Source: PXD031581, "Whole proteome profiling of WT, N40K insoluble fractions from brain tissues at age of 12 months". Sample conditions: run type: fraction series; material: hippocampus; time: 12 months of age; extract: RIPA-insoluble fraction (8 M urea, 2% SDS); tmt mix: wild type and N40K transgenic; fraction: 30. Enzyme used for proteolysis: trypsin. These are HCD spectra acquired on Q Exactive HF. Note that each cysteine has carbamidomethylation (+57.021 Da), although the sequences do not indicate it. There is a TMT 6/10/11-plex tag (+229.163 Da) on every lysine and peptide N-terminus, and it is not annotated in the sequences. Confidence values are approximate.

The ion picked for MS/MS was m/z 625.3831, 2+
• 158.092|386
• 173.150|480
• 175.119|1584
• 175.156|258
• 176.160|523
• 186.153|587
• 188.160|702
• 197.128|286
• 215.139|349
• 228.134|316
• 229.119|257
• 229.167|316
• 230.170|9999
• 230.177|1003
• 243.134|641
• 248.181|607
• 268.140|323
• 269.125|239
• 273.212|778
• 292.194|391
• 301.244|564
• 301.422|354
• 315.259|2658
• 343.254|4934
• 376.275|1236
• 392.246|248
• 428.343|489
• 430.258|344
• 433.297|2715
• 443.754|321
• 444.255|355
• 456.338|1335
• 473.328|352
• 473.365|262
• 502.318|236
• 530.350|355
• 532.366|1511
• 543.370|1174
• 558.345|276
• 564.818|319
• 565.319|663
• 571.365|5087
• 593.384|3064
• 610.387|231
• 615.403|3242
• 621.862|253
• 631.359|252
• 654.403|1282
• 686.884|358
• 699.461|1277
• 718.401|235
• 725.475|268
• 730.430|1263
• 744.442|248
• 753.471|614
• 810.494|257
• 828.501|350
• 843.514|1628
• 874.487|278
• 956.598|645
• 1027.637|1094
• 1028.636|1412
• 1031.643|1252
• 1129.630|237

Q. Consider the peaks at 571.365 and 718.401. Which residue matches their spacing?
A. For a gap of 147.036, the match is methionine (M) with oxidation, with residue mass 147.035.

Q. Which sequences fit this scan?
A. LLDM[Oxidation]VGK - almost certain

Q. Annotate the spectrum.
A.
376.28 → y1
433.30 → y2
532.37 → y3
343.25 → b1
456.34 → b2
571.37 → b3
718.40 → b4
874.49 → b6
615.40 → y4-CH4SO
730.43 → y5-CH4SO
843.51 → y6-CH4SO
654.40 → b4-CH4SO
753.47 → b5-CH4SO
810.49 → b6-CH4SO
315.26 → a1
428.34 → a2
543.37 → a3
593.38 → prec-CH4SO++
230.17 → intact tag

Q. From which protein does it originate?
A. GTP-binding protein Rheb (Rheb, Q921J2), residues 103 to 109.

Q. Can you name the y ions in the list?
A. y1, y2 and y3.

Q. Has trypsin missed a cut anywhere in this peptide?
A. There are none.

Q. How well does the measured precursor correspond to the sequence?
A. Calc. m/z 625.3831, error -0.1 ppm.